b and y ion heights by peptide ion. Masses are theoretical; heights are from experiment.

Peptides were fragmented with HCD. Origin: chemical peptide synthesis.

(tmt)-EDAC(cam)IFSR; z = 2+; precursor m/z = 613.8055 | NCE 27
175.12 50 y1+
262.15 9 y2+
359.21 25 b1+
409.22 7 y3+
474.24 100 b2+
522.30 4 y4+
545.28 8 b3+
682.33 4 y5+
705.31 28 b4+
753.37 67 y6+
818.39 33 b5+
868.40 15 y7+
965.46 17 b6+
1052.49 14 b7+

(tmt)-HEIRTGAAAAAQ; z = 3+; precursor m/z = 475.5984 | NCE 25
147.08 37 y1+
218.11 13 y2+
496.27 1 b2+
533.30 5 b8++
568.82 31 b9++
604.34 95 b10++
639.86 100 b11++

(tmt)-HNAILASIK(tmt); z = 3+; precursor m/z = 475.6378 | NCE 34
241.14 43 b2++
245.18 2 y2++
276.66 100 b3++
333.20 25 b4++
367.23 13 b1+
376.28 63 y1+
389.74 10 b5++
425.26 2 b6++
481.27 16 b2+
489.36 22 y2+
525.32 3 b8++
552.31 58 b3+
576.39 45 y3+
647.43 36 y4+
665.39 33 b4+
760.51 15 y5+
778.48 4 b5+
849.51 1 b6+

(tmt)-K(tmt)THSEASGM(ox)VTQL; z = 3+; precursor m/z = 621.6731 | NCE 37
132.10 4 y1+
260.16 5 y2+
361.21 3 y3+
413.27 4 b3++
456.79 4 b4++
521.31 21 b5++
556.83 12 b6++
587.43 3 b1+
600.34 16 b7++
628.85 100 b8++
702.37 79 b9++
751.91 11 b10++
802.43 4 b11++
825.53 2 b3+

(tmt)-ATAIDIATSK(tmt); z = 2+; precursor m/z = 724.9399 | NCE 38
301.21 49 b1+
376.28 31 y1+
402.26 42 b2+
463.31 31 y2+
473.29 58 b3+
564.36 34 y3+
586.38 27 b4+
635.39 41 y4+
701.40 100 b5+
748.48 40 y5+
814.49 22 b6+
863.50 26 y6+
885.52 18 b7+
976.59 11 y7+
986.57 7 b8+
1047.62 9 y8+
1073.60 2 b9+
1148.67 11 y9+

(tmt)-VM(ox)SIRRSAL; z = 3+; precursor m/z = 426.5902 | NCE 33
132.10 100 y1+
203.14 16 y2+
301.69 9 y5++
329.24 84 b1+
358.23 72 y6++
401.75 28 y7++
416.75 9 b5++
446.27 28 y4+
475.27 9 y8++
476.27 25 b2+
494.80 3 b6++
563.31 28 b3+

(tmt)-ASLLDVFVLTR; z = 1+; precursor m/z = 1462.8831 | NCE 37
175.12 10 y1+
276.17 3 y2+
301.21 6 b1+
388.24 11 b2+
389.25 4 y3+
488.32 4 y4+
501.32 20 b3+
614.41 16 b4+
635.39 7 y5+
729.43 100 b5+
734.46 74 y6+
828.50 40 b6+
849.48 3 y7+
962.57 2 y8+
975.57 54 b7+
1074.64 32 b8+
1075.65 2 y9+
1187.72 13 b9+
1288.77 7 b10+

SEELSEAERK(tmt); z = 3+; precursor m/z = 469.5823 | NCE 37
217.08 43 b2+
266.69 10 y2++
331.21 3 y3++
346.12 6 b3+
366.73 18 y4++
376.28 14 y1+
431.25 9 y5++
474.77 62 y6++
531.31 57 y7++
595.83 100 y8++
660.35 9 y9++

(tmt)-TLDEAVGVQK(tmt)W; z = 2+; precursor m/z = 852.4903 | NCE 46
205.10 1 y1+
331.22 47 b1+
444.30 19 b2+
559.33 100 b3+
562.36 18 y2+
687.38 3 y10++
688.37 76 b4+
690.41 14 y3+
759.41 50 b5+
789.48 3 y4+
846.50 8 y5+
858.48 16 b6+
915.50 29 b7+
945.57 3 y6+
1014.57 4 b8+
1016.61 2 y7+
1142.63 2 b9+